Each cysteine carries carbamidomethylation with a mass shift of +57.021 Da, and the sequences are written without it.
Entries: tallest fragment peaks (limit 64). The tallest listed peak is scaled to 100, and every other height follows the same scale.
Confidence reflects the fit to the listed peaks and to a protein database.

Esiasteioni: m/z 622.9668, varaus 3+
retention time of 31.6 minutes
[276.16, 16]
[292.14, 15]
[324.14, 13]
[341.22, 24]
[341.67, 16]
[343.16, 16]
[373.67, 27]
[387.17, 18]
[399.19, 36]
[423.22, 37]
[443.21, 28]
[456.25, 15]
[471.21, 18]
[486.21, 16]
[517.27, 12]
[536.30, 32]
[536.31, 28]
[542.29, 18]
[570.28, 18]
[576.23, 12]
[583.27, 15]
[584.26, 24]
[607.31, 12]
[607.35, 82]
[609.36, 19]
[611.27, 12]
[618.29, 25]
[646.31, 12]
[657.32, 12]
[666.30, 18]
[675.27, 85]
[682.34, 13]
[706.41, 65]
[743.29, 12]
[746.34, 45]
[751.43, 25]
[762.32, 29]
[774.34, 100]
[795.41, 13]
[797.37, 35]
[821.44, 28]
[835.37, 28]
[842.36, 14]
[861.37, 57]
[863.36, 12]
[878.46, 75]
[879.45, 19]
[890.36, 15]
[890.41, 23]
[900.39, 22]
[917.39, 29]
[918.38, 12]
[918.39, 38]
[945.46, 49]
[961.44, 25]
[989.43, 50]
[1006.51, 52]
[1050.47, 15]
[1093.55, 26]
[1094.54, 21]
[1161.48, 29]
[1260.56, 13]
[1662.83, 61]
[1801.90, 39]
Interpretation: GM(ox)GRPCVSGAGDVAIFEK - 99%
Chemical formula: C78H127N23O26S2
Precursor error: +1.2 ppm
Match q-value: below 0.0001
Protein match: Pyruvate, phosphate dikinase (CCNA_01538, A0A0H3C7L8)
Protein positions: 482-499
Taxon: Caulobacter vibrioides
Neutral mass: 1865.879 Da
Order taken from the database: G1-M2, G3-C6, E17-K18
Labelled peaks: 276.16: y2+, 423.22: y3+, 536.31: y4+, 607.35: y5+, 706.41: y6+, 821.44: y7+, 878.46: y8+, 1006.51: y10+, 1093.55: y11+, 1662.83: y16+, 675.27: b6+, 774.34: b7+, 861.37: b8+, 918.39: b9+, 989.43: b10+, 1161.48: b12+, 666.30: b14++, 611.27: b6-CH4SO+, 797.37: b8-CH4SO+, 900.39: b9-H2O+, 961.44: a10+, 343.16: internal AGDV, 471.21: internal GRPC

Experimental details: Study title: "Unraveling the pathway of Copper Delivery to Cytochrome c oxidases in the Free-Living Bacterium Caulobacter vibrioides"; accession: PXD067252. Organism: Caulobacter vibrioides NA1000. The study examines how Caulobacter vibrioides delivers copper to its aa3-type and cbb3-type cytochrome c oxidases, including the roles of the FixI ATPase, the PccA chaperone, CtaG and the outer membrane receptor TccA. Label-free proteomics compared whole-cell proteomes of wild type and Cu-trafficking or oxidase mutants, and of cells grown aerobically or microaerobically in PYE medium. Sample details: strain: NA1000; material: whole cells. Cleavage enzyme: trypsin. The instrument in this experiment was timsTOF Pro.